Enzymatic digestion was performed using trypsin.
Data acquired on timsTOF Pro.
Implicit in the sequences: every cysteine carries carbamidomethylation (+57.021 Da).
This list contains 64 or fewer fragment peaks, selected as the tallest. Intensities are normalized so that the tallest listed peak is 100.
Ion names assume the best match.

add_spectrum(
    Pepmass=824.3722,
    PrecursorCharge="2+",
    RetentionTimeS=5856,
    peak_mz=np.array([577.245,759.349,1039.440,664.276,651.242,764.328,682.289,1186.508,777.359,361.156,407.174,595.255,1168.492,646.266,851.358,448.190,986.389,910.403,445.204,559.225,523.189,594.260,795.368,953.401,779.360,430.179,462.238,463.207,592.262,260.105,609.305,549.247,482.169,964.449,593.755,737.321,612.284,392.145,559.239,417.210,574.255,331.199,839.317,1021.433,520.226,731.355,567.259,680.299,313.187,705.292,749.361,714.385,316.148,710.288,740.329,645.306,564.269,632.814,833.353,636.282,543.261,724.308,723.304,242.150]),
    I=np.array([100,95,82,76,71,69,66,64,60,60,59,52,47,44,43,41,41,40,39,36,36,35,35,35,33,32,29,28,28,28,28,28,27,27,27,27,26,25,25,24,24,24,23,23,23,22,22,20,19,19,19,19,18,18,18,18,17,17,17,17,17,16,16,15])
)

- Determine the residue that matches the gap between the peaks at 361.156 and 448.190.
  They sit 87.034 apart, and that matches serine (S) (residue mass 87.032).

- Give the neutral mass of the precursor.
  1646.730 Da, the result of (m/z minus 1.00728) times 2.

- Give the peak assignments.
    242.15 QL internal
  260.11 MQ internal
  313.19 y3-18
  316.15 SID internal
  331.20 y3
  361.16 b3
  392.15 DEF internal
  407.17 FMQ internal
  430.18 b4-18
  445.20 y4-17
  448.19 b4
  462.24 y4
  482.17 CSFS internal
  523.19 DEFM internal
  567.26 a5
  577.25 b5-18
  595.26 b5
  609.31 y5
  664.28 b6-18
  682.29 b6
  777.36 b7-18
  795.37 b7
  910.40 b8
  1021.43 b9-18
  1039.44 b9
  1168.49 b10-18
  1186.51 b10

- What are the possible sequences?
  SICSFSIDEFMQLA - 0.99

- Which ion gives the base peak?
  m/z 577.245 is labelled b5-18, which refers to the first 5 residues (SICSF), charge 1+ after loss of water.

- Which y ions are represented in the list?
  y3, y4 and y5.

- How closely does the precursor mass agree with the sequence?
  Error in ppm: -1.3 (calculated m/z 824.3733).

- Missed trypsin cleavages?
  No.